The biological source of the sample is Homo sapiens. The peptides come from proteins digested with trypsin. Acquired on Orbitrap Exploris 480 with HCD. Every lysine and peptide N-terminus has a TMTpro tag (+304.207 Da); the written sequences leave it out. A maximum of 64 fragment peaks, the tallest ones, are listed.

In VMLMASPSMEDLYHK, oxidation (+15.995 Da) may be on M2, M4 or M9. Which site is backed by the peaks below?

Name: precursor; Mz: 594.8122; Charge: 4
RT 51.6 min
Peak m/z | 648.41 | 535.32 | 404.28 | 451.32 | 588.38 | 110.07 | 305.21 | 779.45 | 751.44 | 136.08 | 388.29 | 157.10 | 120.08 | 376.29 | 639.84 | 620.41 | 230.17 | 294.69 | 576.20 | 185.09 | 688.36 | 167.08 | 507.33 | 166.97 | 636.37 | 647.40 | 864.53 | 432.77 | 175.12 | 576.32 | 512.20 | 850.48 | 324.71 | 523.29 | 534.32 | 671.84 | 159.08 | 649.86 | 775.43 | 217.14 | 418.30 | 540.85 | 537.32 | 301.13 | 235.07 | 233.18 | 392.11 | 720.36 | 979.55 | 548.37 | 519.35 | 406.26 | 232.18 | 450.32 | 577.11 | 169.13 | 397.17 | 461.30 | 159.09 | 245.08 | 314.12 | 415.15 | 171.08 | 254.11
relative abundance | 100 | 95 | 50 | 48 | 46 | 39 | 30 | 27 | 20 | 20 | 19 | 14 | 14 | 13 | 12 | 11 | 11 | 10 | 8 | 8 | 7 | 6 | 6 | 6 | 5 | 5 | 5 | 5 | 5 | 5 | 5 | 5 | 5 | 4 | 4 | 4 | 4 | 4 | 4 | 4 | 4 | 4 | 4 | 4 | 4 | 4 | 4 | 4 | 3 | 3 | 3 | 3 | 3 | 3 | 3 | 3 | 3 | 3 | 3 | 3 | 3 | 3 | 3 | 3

M9 is the modified position, so the peptide reads VMLMASPSM(ox)EDLYHK. y8²⁺ at 671.84, b4 at 779.45 and b5 at 850.48: consistent with M9, not with M4. The assignment to M9 agrees with b2 at 535.32, b3 at 648.41 and b4 at 779.45, while the assignment to M2 does not.

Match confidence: 99%
Fragment annotation: 110.07 -> immonium H | 136.08 -> immonium Y | 157.10 -> internal-SP-CO | 159.08 -> internal-AS | 167.08 -> internal-SP-H2O | 185.09 -> internal-SP | 235.07 -> internal-SM(ox) | 245.08 -> internal-ED | 294.69 -> y2²⁺ | 301.13 -> internal-YH | 305.21 -> intact tag | 376.29 -> a1 | 392.11 -> internal-M(ox)ED | 404.28 -> b1 | 432.77 -> y4²⁺ | 451.32 -> y1 | 507.33 -> a2 | 535.32 -> b2 | 576.20 -> internal-PSM(ox)ED | 588.38 -> y2 | 620.41 -> a3 | 639.84 -> y8-CH4SO²⁺ | 648.41 -> b3 | 671.84 -> y8²⁺ | 688.36 -> y9-CH4SO²⁺ | 720.36 -> y9²⁺ | 751.44 -> y3 | 779.45 -> b4 | 850.48 -> b5 | 864.53 -> y4 | 979.55 -> y5